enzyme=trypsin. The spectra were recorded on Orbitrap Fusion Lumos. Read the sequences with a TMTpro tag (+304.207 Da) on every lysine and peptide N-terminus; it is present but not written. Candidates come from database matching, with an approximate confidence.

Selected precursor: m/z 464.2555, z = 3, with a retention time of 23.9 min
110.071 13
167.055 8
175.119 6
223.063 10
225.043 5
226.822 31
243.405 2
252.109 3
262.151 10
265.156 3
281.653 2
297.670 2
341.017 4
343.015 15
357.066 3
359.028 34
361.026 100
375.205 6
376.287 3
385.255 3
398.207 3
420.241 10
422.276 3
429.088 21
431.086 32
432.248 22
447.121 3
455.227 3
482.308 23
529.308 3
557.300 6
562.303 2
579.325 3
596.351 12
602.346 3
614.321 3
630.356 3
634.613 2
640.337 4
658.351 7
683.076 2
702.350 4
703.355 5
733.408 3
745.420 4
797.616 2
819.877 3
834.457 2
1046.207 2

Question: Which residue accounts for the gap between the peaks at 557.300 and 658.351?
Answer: The residue matching the gap of 101.051 is threonine (T), residue mass 101.048.

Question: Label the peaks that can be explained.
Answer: 110.071 imm H, 175.119 y1, 385.255 y3, 398.207 b4 2+, 420.241 b1, 455.227 b5 2+, 482.308 y4, 529.308 a2, 557.300 b2, 579.325 y5-NH3, 596.351 y5, 630.356 a3, 640.337 b3-H2O, 658.351 b3, 733.408 y6, 834.457 y7

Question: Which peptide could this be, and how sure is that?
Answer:
- DHTHNPPIR: 99%